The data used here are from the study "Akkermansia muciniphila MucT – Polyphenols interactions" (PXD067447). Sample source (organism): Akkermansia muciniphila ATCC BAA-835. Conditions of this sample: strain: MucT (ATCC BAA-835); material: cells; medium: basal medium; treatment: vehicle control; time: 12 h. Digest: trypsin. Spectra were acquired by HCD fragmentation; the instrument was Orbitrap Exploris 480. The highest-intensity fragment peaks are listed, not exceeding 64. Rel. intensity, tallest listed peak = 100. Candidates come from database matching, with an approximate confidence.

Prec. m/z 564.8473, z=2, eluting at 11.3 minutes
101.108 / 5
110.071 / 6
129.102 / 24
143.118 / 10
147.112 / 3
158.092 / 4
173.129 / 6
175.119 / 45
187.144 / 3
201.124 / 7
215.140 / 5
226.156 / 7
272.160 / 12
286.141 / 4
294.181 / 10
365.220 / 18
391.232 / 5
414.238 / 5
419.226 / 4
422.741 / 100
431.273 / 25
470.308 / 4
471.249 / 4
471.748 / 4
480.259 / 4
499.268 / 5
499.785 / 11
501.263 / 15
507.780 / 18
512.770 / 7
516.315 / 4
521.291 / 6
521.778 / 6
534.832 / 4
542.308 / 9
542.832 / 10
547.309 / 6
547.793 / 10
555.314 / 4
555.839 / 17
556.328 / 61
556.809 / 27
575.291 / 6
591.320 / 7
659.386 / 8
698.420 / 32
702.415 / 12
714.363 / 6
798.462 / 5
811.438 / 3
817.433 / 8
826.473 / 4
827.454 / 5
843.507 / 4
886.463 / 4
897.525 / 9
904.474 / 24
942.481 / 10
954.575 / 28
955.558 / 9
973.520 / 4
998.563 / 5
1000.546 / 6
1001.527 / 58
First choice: ITVRLDQKR (98%)
PTMs: none | Elemental formula: C48H89N17O14 | Precursor error: +2.3 ppm | Share of listed intensity explained: 34% | Bond coverage: 5 of 8 | Protein: 17 kDa surface antigen (Amuc_1310, B2URP9) | Protein positions: 113-121 | Taxon: Akkermansia muciniphila | Residues whose order the peaks leave open: I1-T2, V3-R4, L5-D6
Peaks accounted for:
y1	175.119
y3	431.273
y5	659.386
b2	215.140
b4	470.308
b6	698.420
b7	826.473
b8	954.575
y1-NH3	158.092
y6-NH3	798.462
y7-NH3	897.525
y8-NH3	998.563
y8-NH3^2	499.785
a2	187.144
p-H2O^2	555.839
p-NH3^2	556.328
immonium K	101.108